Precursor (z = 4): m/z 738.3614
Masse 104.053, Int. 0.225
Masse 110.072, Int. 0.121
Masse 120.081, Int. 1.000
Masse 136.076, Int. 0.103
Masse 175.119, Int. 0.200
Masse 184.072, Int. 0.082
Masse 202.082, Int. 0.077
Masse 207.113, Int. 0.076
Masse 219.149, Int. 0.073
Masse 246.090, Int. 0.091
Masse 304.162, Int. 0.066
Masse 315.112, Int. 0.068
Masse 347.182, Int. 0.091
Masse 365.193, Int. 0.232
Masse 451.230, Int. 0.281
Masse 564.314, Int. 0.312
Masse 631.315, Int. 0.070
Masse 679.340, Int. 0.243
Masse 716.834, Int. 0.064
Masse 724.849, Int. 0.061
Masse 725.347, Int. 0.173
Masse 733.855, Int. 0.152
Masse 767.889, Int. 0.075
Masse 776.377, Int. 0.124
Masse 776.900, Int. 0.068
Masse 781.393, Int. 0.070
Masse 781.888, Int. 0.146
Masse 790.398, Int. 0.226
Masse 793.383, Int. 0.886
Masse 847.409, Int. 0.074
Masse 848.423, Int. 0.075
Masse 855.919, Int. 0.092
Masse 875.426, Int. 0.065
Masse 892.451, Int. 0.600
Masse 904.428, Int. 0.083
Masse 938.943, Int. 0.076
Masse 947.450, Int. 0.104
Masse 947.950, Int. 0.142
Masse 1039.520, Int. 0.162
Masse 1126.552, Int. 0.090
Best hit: QVHPDTGISSK(cam)AMGIMNSFVNDIFER
ID confidence: possible, 45%
Other contenders: QVHPDTGISSKAM(cam)GIMNSFVNDIFER - unlikely, 20%; another sequence or form - unlikely, 35%
Measured neutral mass: 2949.416 Da
Peak annotations under the best match: 175.119 = y1, 304.162 = y2, 451.230 = y3, 564.314 = y4, 679.340 = y5, 793.383 = y6, 892.451 = y7, 1039.520 = y8, 1126.552 = y9, 365.193 = b3, 848.423 = b8, 733.855 = b14++, 790.398 = b15++, 855.919 = b16++, 875.426 = y7-NH3, 347.182 = b3-H2O, 631.315 = b12-NH3++, 724.849 = b14-H2O++, 725.347 = b14-NH3++, 781.393 = b15-H2O++, 781.888 = b15-NH3++, 847.409 = b16-NH3++, 904.428 = b17-NH3++, 947.450 = b18-H2O++, 947.950 = b18-NH3++, 184.072 = int. NS-H2O, 202.082 = int. NS, 246.090 = int. MN, 104.053 = immonium M, 110.072 = immonium H, 120.081 = immonium F

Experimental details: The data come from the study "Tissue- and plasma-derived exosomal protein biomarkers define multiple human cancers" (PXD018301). The study covers Homo sapiens and Mus musculus. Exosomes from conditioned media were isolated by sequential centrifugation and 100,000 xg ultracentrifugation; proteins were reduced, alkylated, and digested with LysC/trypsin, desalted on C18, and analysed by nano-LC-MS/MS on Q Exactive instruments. Conditions of this sample: strain: 4T1 (breast cancer cell line); material: exosomes from cell culture supernatant; extract: sequential ultracentrifugation, tryptic digest. The peptides come from proteins digested with trypsin. Fragmentation by HCD.